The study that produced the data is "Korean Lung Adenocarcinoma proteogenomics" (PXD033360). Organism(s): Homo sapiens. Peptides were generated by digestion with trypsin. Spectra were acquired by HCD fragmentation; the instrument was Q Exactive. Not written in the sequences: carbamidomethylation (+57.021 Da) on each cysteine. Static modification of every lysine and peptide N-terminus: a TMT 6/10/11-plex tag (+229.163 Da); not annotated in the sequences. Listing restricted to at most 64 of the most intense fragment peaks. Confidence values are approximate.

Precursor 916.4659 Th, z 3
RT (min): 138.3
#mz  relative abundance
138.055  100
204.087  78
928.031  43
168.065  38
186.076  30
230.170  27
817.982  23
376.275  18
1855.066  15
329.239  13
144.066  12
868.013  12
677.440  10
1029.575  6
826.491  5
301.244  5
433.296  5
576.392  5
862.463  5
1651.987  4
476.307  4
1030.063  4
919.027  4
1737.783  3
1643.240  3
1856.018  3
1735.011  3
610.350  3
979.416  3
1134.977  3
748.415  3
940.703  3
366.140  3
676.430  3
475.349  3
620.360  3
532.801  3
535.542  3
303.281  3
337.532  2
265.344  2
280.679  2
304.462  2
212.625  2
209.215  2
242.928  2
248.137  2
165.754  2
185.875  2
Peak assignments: [(138.055, "ox HexNAc fragment"), (144.066, "ox HexNAc fragment"), (168.065, "ox HexNAc-2H2O"), (186.076, "ox HexNAc-H2O"), (204.087, "ox HexNAc"), (230.170, "whole tag"), (301.244, "a1+"), (329.239, "b1+"), (366.140, "ox HexHexNAc"), (376.275, "y1+"), (475.349, "y2+"), (476.307, "b2+"), (576.392, "y3+"), (620.360, "b4+"), (677.440, "y4+"), (748.415, "b5+"), (826.491, "Y0++"), (862.463, "b6+"), (928.031, "Y1++"), (1029.575, "Y2++"), (1651.987, "Y0+"), (1855.066, "Y1+")]
Potential peptides:
  VFGSQN[Glycan:HexNAc3Hex3]LTTVK - 0.90
Formula: C111[13C]8H197N19[15N]2O51 | Calculated monoisotopic mass: 2746.3676 Da | Share of listed intensity explained: 81% | Bonds covered: 9 of 10 | Source protein: Hypoxia up-regulated protein 1 (HYOU1, Q9Y4L1) | Species: Homo sapiens | Measured neutral mass: 2746.376 Da